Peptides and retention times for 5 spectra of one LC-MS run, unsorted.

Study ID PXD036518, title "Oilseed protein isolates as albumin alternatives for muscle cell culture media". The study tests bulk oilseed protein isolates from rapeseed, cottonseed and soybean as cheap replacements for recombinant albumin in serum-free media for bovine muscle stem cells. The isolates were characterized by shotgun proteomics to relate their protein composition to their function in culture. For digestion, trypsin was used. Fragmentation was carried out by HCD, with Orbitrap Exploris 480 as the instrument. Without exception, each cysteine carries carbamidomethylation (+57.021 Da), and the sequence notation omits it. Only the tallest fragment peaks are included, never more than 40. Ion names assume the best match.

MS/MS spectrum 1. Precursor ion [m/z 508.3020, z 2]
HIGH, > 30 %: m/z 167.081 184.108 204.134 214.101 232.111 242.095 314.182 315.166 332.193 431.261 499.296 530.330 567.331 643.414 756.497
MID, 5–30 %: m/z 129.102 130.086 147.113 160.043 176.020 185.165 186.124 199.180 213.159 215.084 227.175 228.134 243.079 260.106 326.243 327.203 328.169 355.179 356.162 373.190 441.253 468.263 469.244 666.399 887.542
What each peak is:
147.11 → y1
204.13 → y2
332.19 → y3
431.26 → y4
530.33 → y5
643.41 → y6
756.50 → y7
887.54 → y8
260.11 → b2
373.19 → b3
129.10 → y1-H2O
130.09 → y1-NH3
186.12 → y2-H2O
314.18 → y3-H2O
315.17 → y3-NH3
242.10 → b2-H2O
243.08 → b2-NH3
355.18 → b3-H2O
356.16 → b3-NH3
468.26 → b4-H2O
469.24 → b4-NH3
567.33 → b5-H2O
666.40 → b6-H2O
232.11 → a2
499.30 → parent-H2O++
185.17 → internal IV-CO
199.18 → internal II-CO
213.16 → internal IV
227.18 → internal II
228.13 → internal VQ
326.24 → internal IIV
327.20 → internal VVQ
Peptide: QMIIVVQGK - 99%
tR = 42.3 min

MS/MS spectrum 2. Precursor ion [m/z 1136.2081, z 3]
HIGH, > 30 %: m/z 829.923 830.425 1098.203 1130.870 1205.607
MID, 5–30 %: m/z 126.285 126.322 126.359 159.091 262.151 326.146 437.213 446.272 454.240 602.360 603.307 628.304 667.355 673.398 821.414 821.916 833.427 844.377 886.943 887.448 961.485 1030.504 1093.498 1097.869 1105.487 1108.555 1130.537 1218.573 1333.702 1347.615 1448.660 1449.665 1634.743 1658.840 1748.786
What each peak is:
262.15 → y2
446.27 → y4
602.36 → y6
673.40 → y7
833.43 → y8
961.49 → y9
1108.56 → y10
1205.61 → y11
603.31 → y11++
1333.70 → y12
667.36 → y12++
1658.84 → y15
829.92 → y15++
886.94 → y16++
1030.50 → y18++
1097.87 → y29+++
628.30 → b5
844.38 → b7
1105.49 → b10
1218.57 → b11
1347.62 → b12
1448.66 → b13
1634.74 → b14
1748.79 → b15
821.41 → y15-NH3++
1130.54 → parent-NH3+++
326.15 → internal NPN
454.24 → internal PNNK
159.09 → imm. W
821.92 → y15-NH3++ iso1
830.43 → y15++ iso1
887.45 → y16++ iso1
1098.20 → y29+++ iso1
1130.87 → parent-NH3+++ iso1
1449.67 → b13 iso1
Peptide: DNRIESEGGFIETWNPNNKPFQCAGVALSR - 99%
tR = 53.7 min

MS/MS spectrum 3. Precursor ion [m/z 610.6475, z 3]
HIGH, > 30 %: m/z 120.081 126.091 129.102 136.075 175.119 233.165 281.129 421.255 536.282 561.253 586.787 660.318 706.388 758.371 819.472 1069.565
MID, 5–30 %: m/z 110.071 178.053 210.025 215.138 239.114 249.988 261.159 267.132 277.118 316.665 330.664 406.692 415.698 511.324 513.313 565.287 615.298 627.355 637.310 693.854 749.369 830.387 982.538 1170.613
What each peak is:
175.12 → y1
421.26 → y3
536.28 → y4
706.39 → y5
819.47 → y6
982.54 → y7
1069.57 → y8
1170.61 → y9
239.11 → b2
561.25 → b5
281.13 → b5++
660.32 → b6
330.66 → b6++
830.39 → b8-H2O
415.70 → b8-H2O++
110.07 → imm. H
120.08 → imm. F
126.09 → imm. K(ac)-NH3
136.08 → imm. Y
Peptide: THHNAVTSYLK(ac)DVFR - 90%
tR = 47.2 min

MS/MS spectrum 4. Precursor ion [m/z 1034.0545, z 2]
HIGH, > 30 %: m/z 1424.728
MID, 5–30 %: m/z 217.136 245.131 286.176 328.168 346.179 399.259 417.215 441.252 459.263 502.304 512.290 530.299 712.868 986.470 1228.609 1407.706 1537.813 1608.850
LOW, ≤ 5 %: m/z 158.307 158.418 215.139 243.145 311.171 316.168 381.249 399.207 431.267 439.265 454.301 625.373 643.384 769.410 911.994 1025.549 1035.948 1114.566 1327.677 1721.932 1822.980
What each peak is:
986.47 → y8
1114.57 → y9
1228.61 → y10
1327.68 → y11
1424.73 → y12
712.87 → y12++
1537.81 → y13
769.41 → y13++
1608.85 → y14
1721.93 → y15
1822.98 → y16
911.99 → y16++
245.13 → b2
346.18 → b3
459.26 → b4
530.30 → b5
643.38 → b6
1407.71 → y12-NH3
328.17 → b3-H2O
441.25 → b4-H2O
512.29 → b5-H2O
625.37 → b6-H2O
217.14 → a2
431.27 → a4
502.30 → a5
1025.55 → parent-NH3++
215.14 → internal IT
243.15 → internal NK
286.18 → internal TLA
311.17 → internal PVN
381.25 → internal AIPV
399.26 → internal ITLA
439.27 → internal PVNK
Peptide: MITLAIPVNKPGRFESFF - 99%
tR = 60.2 min

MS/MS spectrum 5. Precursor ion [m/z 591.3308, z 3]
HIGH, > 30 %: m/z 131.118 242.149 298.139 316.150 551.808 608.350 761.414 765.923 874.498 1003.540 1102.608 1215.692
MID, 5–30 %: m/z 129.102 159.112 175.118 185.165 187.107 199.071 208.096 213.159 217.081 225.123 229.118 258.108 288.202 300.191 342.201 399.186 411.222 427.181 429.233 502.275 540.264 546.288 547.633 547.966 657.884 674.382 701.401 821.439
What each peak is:
175.12 → y1
288.20 → y2
546.29 → y4
674.38 → y5
761.41 → y6
874.50 → y7
1003.54 → y8
502.28 → y8++
1102.61 → y9
551.81 → y9++
1215.69 → y10
608.35 → y10++
657.88 → y11++
701.40 → y12++
765.92 → y13++
242.15 → b2
821.44 → y14-NH3++
225.12 → b2-NH3
540.26 → b5-NH3
159.11 → internal SV-CO
185.17 → internal VI-CO
187.11 → internal SV
199.07 → internal ES-H2O
213.16 → internal VI
217.08 → internal ES
229.12 → internal VE
258.11 → internal QE
298.14 → internal ESV-H2O
300.19 → internal SVI
316.15 → internal ESV
342.20 → internal IVE
429.23 → internal ESVI
Peptide: LQESVIVEISKEQ(deam)IR - 98%
tR = 49.0 min